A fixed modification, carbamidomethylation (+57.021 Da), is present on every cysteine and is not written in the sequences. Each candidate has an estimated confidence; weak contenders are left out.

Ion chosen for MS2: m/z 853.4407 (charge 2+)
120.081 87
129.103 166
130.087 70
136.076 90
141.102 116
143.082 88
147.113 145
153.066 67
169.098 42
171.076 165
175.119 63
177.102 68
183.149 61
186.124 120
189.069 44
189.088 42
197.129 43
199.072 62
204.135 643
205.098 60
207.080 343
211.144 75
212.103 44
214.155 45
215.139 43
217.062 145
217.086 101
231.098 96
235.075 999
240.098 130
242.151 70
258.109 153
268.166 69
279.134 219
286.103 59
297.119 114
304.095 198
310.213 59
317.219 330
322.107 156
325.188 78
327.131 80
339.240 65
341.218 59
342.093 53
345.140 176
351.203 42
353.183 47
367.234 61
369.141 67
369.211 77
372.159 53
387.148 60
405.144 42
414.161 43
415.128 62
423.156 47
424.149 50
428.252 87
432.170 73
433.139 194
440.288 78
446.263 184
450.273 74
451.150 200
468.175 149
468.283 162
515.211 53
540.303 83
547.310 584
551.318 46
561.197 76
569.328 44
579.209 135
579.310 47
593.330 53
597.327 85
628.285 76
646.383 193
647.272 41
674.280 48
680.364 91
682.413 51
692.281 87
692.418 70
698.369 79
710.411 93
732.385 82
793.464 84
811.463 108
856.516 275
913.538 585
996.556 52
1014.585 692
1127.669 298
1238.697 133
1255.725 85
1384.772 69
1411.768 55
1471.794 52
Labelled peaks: y1 +K (147.113), y2 +G (204.135), y3 +I (317.219), y4 +E (446.263), y5 +T (547.310), y6 +V (646.383), y8 +PL (856.516), y9 +G (913.538), y10 +T (1014.585), y11 +L (1127.669), y12 +Q (1255.725), y13 +E (1384.772), y14 +S (1471.794), b2 +M(+15.99)S (235.075), b3 +S (322.107), b4 +E (451.150), b5 +Q (579.209), y1-H2O (129.103), y1-NH3 (130.087), y2-H2O (186.124), y4-H2O (428.252), y12-NH3 (1238.697), b2-CH4SO (171.076), b2-H2O (217.062), b3-CH4SO (258.109), b3-H2O (304.095), b4-H2O (433.139), b5-CH4SO (515.211), b5-H2O (561.197), b6-H2O (674.280), a2 (207.080), a4 (423.156), int. PL-CO (183.149), int. LT-H2O (197.129), int. PL (211.144), int. QL-CO (214.155), int. LT (215.139), int. TE (231.098), int. QL (242.151), int. GPL (268.166), int. PLV (310.213), int. SEQ-H2O (327.131), int. SEQ (345.140), int. GPLV (367.234), int. LTGP (369.211), int. SSEQ (432.170), int. PLVTE (540.303)
Rank 1: M(+15.99)SSEQLTGPLVTEIGK [0.99]
Modified residues: oxidation on M1
Precursor error: +3.8 ppm
Intensity explained: 69%
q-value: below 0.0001
Source protein: Apoptosis-linked gene 2-interacting protein X 1 (alx-1, P34552)
Residues: 486-501
Observed mass: 1704.867 Da
Stretches of unproven order: M1-S2, P9-L10

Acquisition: Organisms in this study: Caenorhabditis elegans and Homo sapiens. Enzymatic digestion was performed using trypsin. Instrument: Q Exactive HF, HCD.